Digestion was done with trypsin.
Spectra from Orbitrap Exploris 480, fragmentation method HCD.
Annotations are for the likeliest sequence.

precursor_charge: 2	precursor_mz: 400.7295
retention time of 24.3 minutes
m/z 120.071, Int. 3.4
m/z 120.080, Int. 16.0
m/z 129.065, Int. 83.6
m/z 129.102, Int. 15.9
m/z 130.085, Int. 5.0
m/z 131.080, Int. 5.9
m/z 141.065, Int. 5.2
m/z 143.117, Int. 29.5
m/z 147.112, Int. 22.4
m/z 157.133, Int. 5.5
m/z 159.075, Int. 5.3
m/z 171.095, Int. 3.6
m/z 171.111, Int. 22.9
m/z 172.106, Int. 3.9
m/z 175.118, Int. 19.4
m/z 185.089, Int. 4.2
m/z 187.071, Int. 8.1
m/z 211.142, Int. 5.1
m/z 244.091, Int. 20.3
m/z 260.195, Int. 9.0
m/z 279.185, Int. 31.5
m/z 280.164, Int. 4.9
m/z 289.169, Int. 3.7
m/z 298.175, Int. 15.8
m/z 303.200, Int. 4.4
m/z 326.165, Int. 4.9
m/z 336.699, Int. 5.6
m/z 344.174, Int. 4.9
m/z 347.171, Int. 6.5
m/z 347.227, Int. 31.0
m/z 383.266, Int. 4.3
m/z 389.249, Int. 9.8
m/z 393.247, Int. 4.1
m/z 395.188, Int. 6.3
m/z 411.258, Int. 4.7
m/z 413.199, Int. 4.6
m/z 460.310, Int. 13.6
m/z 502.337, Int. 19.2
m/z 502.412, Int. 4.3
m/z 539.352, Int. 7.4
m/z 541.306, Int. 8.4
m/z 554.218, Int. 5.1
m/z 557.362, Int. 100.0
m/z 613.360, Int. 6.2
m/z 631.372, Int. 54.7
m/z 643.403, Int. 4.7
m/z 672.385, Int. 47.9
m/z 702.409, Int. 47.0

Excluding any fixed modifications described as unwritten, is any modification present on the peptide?
No, nothing to report.

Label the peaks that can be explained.
147.112 y1 +K | 260.195 y2 +L | 347.227 y3 +S | 460.310 y4 +L | 557.362 y5 +P | 279.185 y5²⁺ | 672.385 y6 +D | 336.699 y6²⁺ | 129.065 b2 +GA | 244.091 b3 +D | 129.102 y1-H2O | 130.085 y1-NH3 | 539.352 y5-H2O | 159.075 int(AD-CO) | 187.071 int(AD) | 211.142 int(PL) | 280.164 int(PLS-H2O) | 298.175 int(PLS) | 411.258 int(PLSL) | 413.199 int(DPLS)

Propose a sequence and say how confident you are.
GADPLSLK
P(correct): 0.99
Next best: none

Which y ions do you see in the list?
y1, y2, y3, y4, y5 and y6.

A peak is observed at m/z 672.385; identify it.
The peak at m/z 672.385 is the ion y6, which here means the last 6 residues (DPLSLK), charge 1+.